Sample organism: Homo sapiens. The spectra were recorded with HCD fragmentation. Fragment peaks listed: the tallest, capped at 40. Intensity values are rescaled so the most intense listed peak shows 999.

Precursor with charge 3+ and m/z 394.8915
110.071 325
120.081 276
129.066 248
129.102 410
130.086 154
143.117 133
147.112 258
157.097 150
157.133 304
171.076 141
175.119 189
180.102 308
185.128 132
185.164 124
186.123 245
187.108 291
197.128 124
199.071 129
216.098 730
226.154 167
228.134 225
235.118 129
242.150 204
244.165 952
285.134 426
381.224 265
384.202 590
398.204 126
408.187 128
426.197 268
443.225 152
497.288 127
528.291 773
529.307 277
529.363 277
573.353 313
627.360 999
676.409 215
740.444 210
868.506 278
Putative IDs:
1. TNVGAIVFHPK (0.99)
Modifications: none | Formula: C55H87N15O14 | Monoisotopic mass: 1181.6557 Da | Matched intensity: 75% | Bond coverage: 8 of 10 | From protein: U4/U6 small nuclear ribonucleoprotein Prp4 (PRPF4, O43172) | Protein positions: 274-284 | Precursor neutral mass: 1181.653 Da | Stretches of unproven order: T1-N2, G4-A5
Annotation: 147.112 -> y1 +K, 244.165 -> y2 +P, 381.224 -> y3 +H, 528.291 -> y4 +F, 627.360 -> y5 +V, 740.444 -> y6 +I, 868.506 -> y8 +GA, 216.098 -> b2 +TN, 443.225 -> b5 +VGA, 129.102 -> y1-H2O, 130.086 -> y1-NH3, 226.154 -> y2-H2O, 199.071 -> b2-NH3, 426.197 -> b5-NH3, 129.066 -> int GA, 157.097 -> int VG, 157.133 -> int AI-CO, 185.128 -> int AI, 228.134 -> int VGA, 235.118 -> int HP, 242.150 -> int GAI, 285.134 -> int FH, 384.202 -> int VFH, 497.288 -> int IVFH, 110.071 -> imm. H, 120.081 -> imm. F